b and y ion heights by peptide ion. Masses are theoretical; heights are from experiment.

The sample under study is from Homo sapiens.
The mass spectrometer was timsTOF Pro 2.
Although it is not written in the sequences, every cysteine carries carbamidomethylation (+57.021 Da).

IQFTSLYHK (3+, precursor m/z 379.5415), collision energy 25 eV
284.172 999 y2
324.179 349 y5 2+
389.218 275 b3
447.235 275 y3
448.237 416 y7 2+
490.266 174 b4
512.267 148 y8 2+
560.319 375 y4
647.351 523 y5
748.399 194 y6

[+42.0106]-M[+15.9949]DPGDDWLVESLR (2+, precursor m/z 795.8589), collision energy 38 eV
305.080 906 b2
375.235 232 y3
504.278 743 y4
574.181 534 b5
603.346 999 y5
689.208 511 b6
716.430 581 y6
875.288 534 b7
1017.536 953 y8

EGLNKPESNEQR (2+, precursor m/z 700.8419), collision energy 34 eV
414.198 666 b4
542.293 999 b5
546.263 384 y4
859.390 692 y7
1101.528 307 y9

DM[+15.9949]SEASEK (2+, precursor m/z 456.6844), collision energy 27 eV
276.155 645 y2
363.187 999 y3
434.225 619 y4
563.267 367 y5
650.299 455 y6